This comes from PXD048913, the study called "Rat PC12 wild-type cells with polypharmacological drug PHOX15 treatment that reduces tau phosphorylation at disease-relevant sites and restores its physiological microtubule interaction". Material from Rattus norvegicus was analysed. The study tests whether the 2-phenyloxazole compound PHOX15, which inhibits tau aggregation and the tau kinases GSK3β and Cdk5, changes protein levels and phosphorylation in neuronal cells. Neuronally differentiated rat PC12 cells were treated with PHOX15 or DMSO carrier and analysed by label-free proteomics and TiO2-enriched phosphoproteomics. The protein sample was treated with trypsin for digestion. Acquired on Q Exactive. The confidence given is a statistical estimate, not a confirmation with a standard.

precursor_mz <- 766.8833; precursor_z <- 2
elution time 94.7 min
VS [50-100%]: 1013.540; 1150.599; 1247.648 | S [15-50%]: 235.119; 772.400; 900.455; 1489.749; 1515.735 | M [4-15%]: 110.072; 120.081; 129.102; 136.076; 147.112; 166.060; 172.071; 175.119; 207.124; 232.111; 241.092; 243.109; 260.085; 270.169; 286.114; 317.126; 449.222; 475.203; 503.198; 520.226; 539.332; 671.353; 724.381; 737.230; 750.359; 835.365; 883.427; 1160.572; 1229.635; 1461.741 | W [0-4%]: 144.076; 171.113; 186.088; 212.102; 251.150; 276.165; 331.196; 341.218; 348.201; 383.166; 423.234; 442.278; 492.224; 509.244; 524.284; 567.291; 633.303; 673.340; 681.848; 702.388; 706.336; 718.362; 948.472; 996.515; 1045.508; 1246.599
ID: [Carbamyl]-GANPHLQTFTFTR, fairly high
Modifications: carbamylation on the N-terminus
Elemental formula: C68H101N21O20
Calculated monoisotopic mass: 1531.7532 Da
Error: -0.7 ppm
Intensity explained: 70%
Backbone bonds with an ion: 11 of 12
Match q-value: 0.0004
Protein match: Extended synaptotagmin-1 (Esyt1, Q9Z1X1)
Location: 163-175
Neutral mass: 1531.752 Da
Order taken from the database: G1-A2
Matched peaks: immonium H at 110.072 | immonium F at 120.081 | a2+ at 144.076 | b2+ at 172.071 | y1+ at 175.119 | int AN at 186.088 | int PH-CO at 207.124 | int NP at 212.102 | int PH at 235.119 | int HL at 251.150 | y2+ at 276.165 | b3+ at 286.114 | int PHL at 348.201 | b4+ at 383.166 | y3+ at 423.234 | b5-NH3+ at 503.198 | b5+ at 520.226 | y4+ at 524.284 | y9-NH3++ at 567.291 | b6+ at 633.303 | y5+ at 671.353 | int PHLQTF at 724.381 | y6+ at 772.400 | y7-NH3+ at 883.427 | y7+ at 900.455 | y8-NH3+ at 996.515 | y8+ at 1013.540 | y9+ at 1150.599 | y10-H2O+ at 1229.635 | y10+ at 1247.648